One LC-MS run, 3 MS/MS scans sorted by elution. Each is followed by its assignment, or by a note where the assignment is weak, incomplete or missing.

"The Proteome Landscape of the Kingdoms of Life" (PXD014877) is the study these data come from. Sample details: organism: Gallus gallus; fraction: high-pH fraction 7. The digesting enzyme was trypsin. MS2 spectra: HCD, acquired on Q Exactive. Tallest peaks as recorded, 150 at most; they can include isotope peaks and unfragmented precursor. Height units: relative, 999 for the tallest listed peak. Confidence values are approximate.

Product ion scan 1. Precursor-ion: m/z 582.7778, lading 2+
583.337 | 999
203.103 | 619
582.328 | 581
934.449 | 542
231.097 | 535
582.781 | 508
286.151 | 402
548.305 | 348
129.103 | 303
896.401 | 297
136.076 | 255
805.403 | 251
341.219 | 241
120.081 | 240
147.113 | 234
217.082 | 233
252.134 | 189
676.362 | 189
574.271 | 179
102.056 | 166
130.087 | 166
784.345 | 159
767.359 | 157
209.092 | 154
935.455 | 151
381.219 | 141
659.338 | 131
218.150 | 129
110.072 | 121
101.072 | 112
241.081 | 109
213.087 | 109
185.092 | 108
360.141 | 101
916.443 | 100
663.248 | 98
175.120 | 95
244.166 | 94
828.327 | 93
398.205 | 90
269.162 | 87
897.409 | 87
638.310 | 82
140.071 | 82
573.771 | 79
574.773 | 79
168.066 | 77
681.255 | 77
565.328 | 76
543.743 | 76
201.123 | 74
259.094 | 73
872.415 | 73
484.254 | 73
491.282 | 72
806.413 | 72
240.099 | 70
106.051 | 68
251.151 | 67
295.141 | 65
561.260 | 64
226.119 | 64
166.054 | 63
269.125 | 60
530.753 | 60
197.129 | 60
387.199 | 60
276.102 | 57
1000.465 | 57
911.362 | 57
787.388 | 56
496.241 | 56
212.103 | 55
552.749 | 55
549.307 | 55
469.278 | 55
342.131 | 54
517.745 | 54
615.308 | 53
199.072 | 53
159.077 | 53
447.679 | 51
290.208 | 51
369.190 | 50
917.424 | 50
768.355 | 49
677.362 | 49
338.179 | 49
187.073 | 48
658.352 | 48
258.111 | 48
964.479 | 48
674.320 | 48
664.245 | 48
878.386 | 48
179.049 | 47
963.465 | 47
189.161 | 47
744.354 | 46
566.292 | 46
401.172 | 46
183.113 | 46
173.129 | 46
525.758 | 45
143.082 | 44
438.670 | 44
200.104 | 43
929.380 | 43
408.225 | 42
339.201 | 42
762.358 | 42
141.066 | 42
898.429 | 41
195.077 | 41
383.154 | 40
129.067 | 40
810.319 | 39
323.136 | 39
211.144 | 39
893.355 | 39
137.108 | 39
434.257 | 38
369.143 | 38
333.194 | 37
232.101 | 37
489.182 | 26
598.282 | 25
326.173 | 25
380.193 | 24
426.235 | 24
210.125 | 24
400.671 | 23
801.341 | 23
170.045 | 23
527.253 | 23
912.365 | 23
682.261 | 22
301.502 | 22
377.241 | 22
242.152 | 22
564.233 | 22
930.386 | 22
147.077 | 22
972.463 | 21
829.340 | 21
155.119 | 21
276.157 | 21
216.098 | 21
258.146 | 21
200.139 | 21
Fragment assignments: 147.113 [y1+ +K]; 218.150 [y2+ +A]; 496.241 [y4+ +DY]; 638.310 [y6+ +AA]; 767.359 [y7+ +E]; 896.401 [y8+ +E]; 141.066 [b1+ +[Delta:H(2)C(2)]-N]; 269.162 [b2+ +K]; 398.205 [b3+ +E]; 598.282 [b5+ +EA]; 784.345 [b7+ +AD]; 129.103 [y1-H2O+]; 130.087 [y1-NH3+]; 200.139 [y2-H2O+]; 201.123 [y2-NH3+]; 878.386 [y8-H2O+]; 251.151 [b2-H2O+]; 252.134 [b2-NH3+]; 380.193 [b3-H2O+]; 573.771 [parent-H2O++]; 574.271 [parent-NH3++]; 582.781 [parent++]; 258.111 [internal AAD]; 102.056 [imm. E]; 136.076 [imm. Y]; 574.773 [parent-NH3++ 13C]; 897.409 [y8+ 13C]
Assignment: [Delta:H(2)C(2)]-NKEEAADYAK
Confidence: 85%
Intensity explained: 24%
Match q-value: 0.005

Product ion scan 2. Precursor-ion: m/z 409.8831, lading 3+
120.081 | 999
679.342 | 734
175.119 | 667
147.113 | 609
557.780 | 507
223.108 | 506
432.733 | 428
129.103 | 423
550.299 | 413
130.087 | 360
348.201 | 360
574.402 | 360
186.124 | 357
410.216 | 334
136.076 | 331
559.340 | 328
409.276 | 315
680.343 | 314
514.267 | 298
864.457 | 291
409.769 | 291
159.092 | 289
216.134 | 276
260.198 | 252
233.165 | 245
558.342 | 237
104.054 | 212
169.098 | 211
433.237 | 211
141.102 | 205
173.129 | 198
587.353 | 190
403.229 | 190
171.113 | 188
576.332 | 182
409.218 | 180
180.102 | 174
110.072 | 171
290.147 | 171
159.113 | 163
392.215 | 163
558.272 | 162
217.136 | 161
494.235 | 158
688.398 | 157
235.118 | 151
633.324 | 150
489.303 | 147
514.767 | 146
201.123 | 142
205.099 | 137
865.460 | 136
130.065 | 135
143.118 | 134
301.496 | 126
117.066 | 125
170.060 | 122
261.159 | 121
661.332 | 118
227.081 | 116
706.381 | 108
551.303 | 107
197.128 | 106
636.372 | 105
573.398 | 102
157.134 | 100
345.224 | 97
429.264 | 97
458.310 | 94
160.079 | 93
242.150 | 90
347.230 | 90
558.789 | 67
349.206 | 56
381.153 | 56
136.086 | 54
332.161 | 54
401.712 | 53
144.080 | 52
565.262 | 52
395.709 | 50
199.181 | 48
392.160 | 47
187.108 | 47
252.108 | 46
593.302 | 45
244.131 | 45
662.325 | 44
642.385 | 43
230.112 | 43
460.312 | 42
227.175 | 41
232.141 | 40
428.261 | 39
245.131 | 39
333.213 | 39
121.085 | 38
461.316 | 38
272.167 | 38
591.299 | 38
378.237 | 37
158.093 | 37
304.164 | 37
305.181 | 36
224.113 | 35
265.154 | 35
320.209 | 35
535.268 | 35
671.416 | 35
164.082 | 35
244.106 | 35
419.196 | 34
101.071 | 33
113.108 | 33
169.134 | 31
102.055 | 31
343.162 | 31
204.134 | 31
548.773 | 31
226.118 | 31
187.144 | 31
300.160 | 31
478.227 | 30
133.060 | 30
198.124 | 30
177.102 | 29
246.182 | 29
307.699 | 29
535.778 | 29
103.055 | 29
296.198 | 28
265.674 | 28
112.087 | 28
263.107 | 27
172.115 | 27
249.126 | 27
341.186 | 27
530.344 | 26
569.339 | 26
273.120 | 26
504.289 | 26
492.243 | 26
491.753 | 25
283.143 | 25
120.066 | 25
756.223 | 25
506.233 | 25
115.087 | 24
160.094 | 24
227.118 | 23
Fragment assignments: 175.119 [y1+ +R]; 290.147 [y2+ +D]; 403.229 [y3+ +L]; 550.299 [y4+ +F]; 679.342 [y5+ +E]; 864.457 [y6+ +K[Carbamidomethyl]]; 432.733 [y6++]; 514.267 [y7++ +Y]; 557.780 [y8++ +S]; 201.123 [b2+ +LS]; 158.093 [y1-NH3+]; 273.120 [y2-NH3+]; 661.332 [y5-H2O+]; 548.773 [y8-H2O++]; 173.129 [a2+]; 478.227 [internal YK[Carbamidomethyl]E]; 565.262 [internal SYK[Carbamidomethyl]E]; 102.055 [imm. E]; 112.087 [imm. R-NH3]; 120.081 [imm. F]; 136.076 [imm. Y]; 121.085 [imm. F 13C]; 433.237 [y6++ 13C]; 514.767 [y7++ 13C]; 551.303 [y4+ 13C]; 680.343 [y5+ 13C]; 865.460 [y6+ 13C]
Assignment: LSYK[Carbamidomethyl]EFLDR
Confidence: 75%

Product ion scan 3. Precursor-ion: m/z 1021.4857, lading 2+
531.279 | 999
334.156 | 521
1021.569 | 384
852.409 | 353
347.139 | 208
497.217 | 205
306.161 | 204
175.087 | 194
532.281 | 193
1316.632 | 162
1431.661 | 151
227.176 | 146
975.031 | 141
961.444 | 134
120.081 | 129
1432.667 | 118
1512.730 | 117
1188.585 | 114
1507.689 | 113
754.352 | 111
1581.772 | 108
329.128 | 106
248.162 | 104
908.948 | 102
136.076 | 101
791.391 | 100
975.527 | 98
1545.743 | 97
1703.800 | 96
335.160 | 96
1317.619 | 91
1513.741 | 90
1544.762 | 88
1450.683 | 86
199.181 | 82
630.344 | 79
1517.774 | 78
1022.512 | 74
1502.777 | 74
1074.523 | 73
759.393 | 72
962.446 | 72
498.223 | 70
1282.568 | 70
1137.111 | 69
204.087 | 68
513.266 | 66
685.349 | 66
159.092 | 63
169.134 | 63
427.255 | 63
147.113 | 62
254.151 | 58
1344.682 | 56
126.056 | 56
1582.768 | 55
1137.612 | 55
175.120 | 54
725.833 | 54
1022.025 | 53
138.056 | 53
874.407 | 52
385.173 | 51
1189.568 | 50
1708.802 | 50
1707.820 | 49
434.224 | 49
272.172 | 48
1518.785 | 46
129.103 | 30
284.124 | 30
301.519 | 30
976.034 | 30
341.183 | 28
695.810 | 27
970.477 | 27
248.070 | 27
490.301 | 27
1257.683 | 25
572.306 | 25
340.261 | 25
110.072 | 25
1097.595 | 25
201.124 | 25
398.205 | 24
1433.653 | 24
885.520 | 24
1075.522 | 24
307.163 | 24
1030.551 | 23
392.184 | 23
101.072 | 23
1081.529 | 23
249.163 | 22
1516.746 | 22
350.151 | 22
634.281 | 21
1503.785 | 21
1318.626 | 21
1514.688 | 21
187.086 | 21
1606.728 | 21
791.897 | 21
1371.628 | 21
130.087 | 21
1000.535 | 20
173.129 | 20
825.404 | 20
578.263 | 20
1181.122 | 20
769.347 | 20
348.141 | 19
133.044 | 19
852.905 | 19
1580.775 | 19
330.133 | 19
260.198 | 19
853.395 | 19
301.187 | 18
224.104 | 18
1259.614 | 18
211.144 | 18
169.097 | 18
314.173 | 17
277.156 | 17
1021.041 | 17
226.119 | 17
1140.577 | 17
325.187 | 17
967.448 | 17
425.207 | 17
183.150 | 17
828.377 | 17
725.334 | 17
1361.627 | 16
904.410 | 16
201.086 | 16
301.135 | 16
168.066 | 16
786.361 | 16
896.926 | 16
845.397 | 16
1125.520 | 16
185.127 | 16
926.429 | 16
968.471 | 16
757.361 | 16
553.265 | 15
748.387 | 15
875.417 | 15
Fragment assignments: 147.113 [y1+ +K]; 248.162 [y2+ +T]; 434.224 [y4+ +GE]; 531.279 [y5+ +P]; 630.344 [y6+ +V]; 759.393 [y7+ +E]; 874.407 [y8+ +D]; 961.444 [y9+ +S]; 1074.523 [y10+ +L]; 1188.585 [y11+ +N]; 1259.614 [y12+ +A]; 1316.632 [y13+ +G]; 1431.661 [y14+ +N[Deamidated]]; 1544.762 [y15+ +L]; 1707.820 [y16+ +Y]; 334.156 [b2+ +FW]; 497.217 [b3+ +Y]; 725.334 [b5+ +LN[Deamidated]]; 853.395 [b7+ +GA]; 967.448 [b8+ +N]; 1282.568 [b11+ +LSD]; 129.103 [y1-H2O+]; 130.087 [y1-NH3+]; 513.266 [y5-H2O+]; 845.397 [y16-H2O++]; 306.161 [a2+]; 173.129 [internal LS-CO]; 201.124 [internal LS]; 254.151 [internal VPG]; 277.156 [internal YL]; 284.124 [internal PGE]; 350.151 [internal WY]; 385.173 [internal PGET]; 392.184 [internal YLN[Deamidated]]; 578.263 [internal WYLN[Deamidated]]; 120.081 [imm. F]; 136.076 [imm. Y]; 159.092 [imm. W]; 249.163 [y2+ 13C]; 307.163 [a2+ 13C]; 335.160 [b2+ 13C]; 498.223 [b3+ 13C]; 532.281 [y5+ 13C]; 875.417 [y8+ 13C]; 962.446 [y9+ 13C]; 1075.522 [y10+ 13C]; 1432.667 [y14+ 13C]
Assignment: FWYLN[Deamidated]GANLSDEVPGETK via the M+1 peak
Confidence: 90%
Intensity explained: 46%
Source protein: Matrix AAA peptidase interacting protein 1 (MAIP1, A0A8V0ZXE8)